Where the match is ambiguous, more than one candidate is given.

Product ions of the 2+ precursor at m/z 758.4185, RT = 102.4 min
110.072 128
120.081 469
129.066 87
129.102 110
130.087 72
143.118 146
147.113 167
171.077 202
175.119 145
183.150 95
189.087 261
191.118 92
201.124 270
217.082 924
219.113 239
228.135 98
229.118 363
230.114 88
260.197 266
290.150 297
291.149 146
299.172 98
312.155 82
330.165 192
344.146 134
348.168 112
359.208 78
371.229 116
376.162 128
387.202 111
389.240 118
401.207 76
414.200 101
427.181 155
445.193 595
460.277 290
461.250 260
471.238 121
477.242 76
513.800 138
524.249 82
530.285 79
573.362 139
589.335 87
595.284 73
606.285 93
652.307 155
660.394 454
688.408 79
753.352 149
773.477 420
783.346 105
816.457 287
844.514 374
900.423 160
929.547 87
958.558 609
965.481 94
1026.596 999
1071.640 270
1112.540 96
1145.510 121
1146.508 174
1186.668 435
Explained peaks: [(217.08, "b2"), (958.56, "y9"), (445.19, "b4"), (660.39, "y6"), (1186.67, "y11"), (773.48, "y7"), (844.51, "y8"), (229.12, "DI internal"), (460.28, "y4"), (201.12, "LS internal"), (1071.64, "y10"), (260.20, "y2"), (189.09, "a2"), (330.17, "b3"), (147.11, "y1"), (427.18, "b4-H2O"), (573.36, "y5"), (344.15, "DID internal"), (389.24, "y3"), (371.23, "y3-H2O"), (129.10, "y1-H2O"), (414.20, "DLNA internal"), (299.17, "LNA internal"), (228.14, "LN internal"), (312.16, "b3-H2O"), (401.21, "SLAE internal"), (130.09, "y1-NH3")]
Shortlist:
  TDIDLNALSLAELK (99%)
Mods: none; Chemical formula: C66H114N16O24; Mass error: +2.1 ppm; Cleavages seen: 12 of 13; Residues whose order the peaks leave open: T1-D2
Likely also present: HSDALAGMTQINMFFENSTR (3+, m/z 757.35): y1 175.12, y4 477.24, b5 524.25, b6 595.28, y5 606.29, b7 652.31, y6 753.35, b8 783.35, y7 900.42, y9 1145.51

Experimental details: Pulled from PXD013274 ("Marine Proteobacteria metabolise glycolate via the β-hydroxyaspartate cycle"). The sample originates from Paracoccus denitrificans PD1222. Experimental condition: strain: PD1222; material: cells; time: mid-exponential phase; extract: SDS lysate, tryptic peptides (SP3). Proteins were subjected to digestion with trypsin. The instrument in this experiment was Q Exactive.